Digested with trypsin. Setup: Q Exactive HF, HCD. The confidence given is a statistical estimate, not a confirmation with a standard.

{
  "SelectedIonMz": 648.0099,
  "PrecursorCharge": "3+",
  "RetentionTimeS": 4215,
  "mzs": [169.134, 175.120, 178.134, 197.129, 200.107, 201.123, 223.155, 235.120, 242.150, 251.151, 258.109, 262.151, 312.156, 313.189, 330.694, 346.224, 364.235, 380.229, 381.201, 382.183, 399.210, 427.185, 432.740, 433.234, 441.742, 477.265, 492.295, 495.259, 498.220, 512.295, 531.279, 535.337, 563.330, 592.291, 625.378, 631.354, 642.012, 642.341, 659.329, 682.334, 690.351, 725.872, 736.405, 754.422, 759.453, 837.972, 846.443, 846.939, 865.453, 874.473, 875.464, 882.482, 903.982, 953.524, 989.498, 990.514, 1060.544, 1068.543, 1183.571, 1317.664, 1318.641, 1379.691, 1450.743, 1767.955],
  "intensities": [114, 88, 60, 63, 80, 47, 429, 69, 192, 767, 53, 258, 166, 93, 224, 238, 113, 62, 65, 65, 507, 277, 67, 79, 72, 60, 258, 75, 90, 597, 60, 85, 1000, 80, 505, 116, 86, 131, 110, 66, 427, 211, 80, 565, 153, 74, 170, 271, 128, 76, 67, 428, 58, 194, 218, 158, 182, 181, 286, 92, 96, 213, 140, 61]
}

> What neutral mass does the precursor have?
1941.008 Da, found by subtracting 1.00728 from the m/z and multiplying the difference by 3.

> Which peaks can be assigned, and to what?
internal PV-CO (169.134), y1 (175.120), internal PV (197.129), y3^2+ (200.107), a2 (223.155), internal LQ (242.150), b2 (251.151), internal QE (258.109), y2 (262.151), internal PVD (312.156), y5^2+ (313.189), b6^2+ (330.694), b3-H2O (346.224), b3 (364.235), b7^2+ (380.229), y3-H2O (381.201), y3-NH3 (382.183), y3 (399.210), internal PVDD (427.185), y7-H2O^2+ (432.740), y7-NH3^2+ (433.234), y7^2+ (441.742), y8^2+ (477.265), b4 (492.295), b9^2+ (495.259), internal PVDDA (498.220), y4 (512.295), a5 (535.337), b5 (563.330), y10^2+ (592.291), y5 (625.378), precursor-H2O^3+ (642.012), precursor-NH3^3+ (642.341), b12^2+ (659.329), y12^2+ (690.351), y13^2+ (725.872), y6-H2O (736.405), y6 (754.422), b7 (759.453), y15^2+ (846.443), y15^2+ isotope (846.939), y7-NH3 (865.453), b8 (874.473), b16-H2O^2+ (875.464), y7 (882.482), y8 (953.524), b9 (989.498), b10 (1060.544), y9 (1068.543), y10 (1183.571), b12 (1317.664), y12 (1379.691), y13 (1450.743)

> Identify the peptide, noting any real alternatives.
#1 HLLQAPVDDAQEILHSR (prob. 99%)

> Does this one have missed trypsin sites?
None.